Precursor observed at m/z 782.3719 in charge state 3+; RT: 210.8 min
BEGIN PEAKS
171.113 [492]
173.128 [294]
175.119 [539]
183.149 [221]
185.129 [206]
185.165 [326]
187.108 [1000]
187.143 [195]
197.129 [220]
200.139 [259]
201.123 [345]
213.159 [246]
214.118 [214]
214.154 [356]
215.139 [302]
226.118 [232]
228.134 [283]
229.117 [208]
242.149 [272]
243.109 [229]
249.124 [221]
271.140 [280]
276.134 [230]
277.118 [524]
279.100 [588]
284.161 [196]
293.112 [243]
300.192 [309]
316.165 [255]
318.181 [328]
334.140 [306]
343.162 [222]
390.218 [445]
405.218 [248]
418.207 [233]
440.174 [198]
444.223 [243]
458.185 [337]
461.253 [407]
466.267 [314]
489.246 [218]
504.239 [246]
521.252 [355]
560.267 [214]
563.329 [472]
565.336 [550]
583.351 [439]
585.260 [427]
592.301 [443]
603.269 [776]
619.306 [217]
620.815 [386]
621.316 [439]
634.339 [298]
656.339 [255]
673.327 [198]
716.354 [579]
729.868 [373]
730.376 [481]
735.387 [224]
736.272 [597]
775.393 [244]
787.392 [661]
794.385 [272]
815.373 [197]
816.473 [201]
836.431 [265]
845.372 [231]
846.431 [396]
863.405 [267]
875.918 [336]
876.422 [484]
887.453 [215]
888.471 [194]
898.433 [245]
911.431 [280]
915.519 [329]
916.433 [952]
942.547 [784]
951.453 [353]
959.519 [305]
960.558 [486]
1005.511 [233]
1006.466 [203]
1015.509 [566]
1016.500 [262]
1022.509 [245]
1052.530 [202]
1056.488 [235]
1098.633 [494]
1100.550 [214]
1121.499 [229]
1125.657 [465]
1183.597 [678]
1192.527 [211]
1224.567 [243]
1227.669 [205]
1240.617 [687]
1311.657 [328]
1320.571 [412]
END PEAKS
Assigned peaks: 175.119 [y1 +R], 521.252 [y5], 634.339 [y6 +L], 735.387 [y7 +T], 836.431 [y8 +T], 951.453 [y9 +D], 271.140 [b3 +QAA], 1022.509 [b9], 887.453 [y9-CH4SO], 560.267 [b10-H2O^2+]
Candidate: QAAQMHLIEDWADTTLAM(+15.99)AGR
Posterior probability: 90%
Modifications: oxidation on M18
Theoretical neutral mass: 2344.0940 Da
Precursor error: -0.1 ppm
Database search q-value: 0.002
Neutral mass: 2344.094 Da
Residues the ladder does not order: Q1-A3, Q4-E9, D10-A12, A17-G20

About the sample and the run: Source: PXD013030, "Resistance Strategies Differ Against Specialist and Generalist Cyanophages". Conditions of this sample: organism: Synechococcus; treatment: cyanophage infection. Enzymatic digestion was performed using trypsin. Measured on Q Exactive (HCD).